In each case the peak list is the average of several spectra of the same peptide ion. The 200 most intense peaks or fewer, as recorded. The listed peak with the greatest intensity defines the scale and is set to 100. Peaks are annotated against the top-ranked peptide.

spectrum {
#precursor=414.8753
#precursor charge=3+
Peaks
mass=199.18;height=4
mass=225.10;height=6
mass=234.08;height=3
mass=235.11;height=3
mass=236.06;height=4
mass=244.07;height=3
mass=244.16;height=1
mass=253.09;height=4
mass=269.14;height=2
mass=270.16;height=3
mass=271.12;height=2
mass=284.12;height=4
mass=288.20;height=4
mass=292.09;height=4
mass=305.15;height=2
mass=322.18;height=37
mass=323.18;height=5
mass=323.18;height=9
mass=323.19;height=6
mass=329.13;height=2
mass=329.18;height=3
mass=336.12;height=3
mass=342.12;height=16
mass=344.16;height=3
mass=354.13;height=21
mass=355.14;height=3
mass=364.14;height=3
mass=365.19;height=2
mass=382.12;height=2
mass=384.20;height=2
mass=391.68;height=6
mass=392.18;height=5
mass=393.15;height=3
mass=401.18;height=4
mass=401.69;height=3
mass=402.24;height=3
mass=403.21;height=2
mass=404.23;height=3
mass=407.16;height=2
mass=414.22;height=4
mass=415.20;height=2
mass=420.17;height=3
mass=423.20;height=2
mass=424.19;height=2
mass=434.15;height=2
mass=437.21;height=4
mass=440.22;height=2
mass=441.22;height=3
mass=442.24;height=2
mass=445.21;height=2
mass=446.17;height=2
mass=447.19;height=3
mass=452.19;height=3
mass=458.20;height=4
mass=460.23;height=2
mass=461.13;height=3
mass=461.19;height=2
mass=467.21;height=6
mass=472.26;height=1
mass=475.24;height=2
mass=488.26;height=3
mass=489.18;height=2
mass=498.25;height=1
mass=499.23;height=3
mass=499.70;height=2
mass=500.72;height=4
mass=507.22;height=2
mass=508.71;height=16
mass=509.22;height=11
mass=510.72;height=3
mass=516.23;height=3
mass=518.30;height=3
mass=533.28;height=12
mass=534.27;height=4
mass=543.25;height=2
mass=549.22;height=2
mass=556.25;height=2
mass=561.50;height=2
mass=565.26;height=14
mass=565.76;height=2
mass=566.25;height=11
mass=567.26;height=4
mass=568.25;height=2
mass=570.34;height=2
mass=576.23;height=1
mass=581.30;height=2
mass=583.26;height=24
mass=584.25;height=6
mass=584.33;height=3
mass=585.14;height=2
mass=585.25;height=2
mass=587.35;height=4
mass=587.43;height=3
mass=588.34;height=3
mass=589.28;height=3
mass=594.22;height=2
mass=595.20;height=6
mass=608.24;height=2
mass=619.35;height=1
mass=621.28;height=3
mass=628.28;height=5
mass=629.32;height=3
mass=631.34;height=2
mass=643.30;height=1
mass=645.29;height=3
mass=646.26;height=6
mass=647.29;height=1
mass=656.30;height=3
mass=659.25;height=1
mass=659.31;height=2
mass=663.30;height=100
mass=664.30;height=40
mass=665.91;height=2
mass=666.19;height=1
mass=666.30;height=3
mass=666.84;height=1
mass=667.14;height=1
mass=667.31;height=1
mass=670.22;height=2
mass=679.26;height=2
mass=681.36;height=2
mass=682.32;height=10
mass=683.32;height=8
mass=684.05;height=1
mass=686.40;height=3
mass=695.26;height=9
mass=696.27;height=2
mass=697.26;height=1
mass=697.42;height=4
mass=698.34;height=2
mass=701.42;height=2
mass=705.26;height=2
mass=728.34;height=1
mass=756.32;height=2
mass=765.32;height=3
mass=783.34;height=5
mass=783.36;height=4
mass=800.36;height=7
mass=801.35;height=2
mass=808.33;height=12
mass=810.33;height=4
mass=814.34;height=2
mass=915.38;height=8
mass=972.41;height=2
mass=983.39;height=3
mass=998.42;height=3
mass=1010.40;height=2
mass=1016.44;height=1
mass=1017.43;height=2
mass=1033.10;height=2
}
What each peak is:
a2: 199.18
int. DH-CO: 225.10
int. HP: 235.11
int. DH: 253.09
y2-NH3: 305.15
y2: 322.18
y2 13C: 323.18
y2 13C: 323.18
int. PED: 342.12
int. TDH: 354.13
int. TDH 13C: 355.14
y6-H2O++: 391.68
y6-H2O++ 13C: 392.18
y3-NH3: 420.17
y3: 437.21
y7++: 458.20
int. PEDF: 489.18
y8++: 508.71
y8++ 13C: 509.22
y4-NH3: 549.22
y9-H2O++: 556.25
y9++: 565.26
y9++ 13C: 565.76
y4: 566.25
y4 13C: 567.26
y5-H2O: 645.29
y5-NH3: 646.26
y5: 663.30
y5 13C: 664.30
y6-NH3: 783.34
y6: 800.36
y6 13C: 801.35
y7: 915.38
y8-H2O: 998.42
y8: 1016.44
Leading candidate: LITDHPEDFR
Match probability: 0.99
Close rivals: none in contention
Modifications: none | Residues whose order the peaks leave open: F9-R10

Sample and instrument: The sample comes from Zea mays. Fragmented by CID.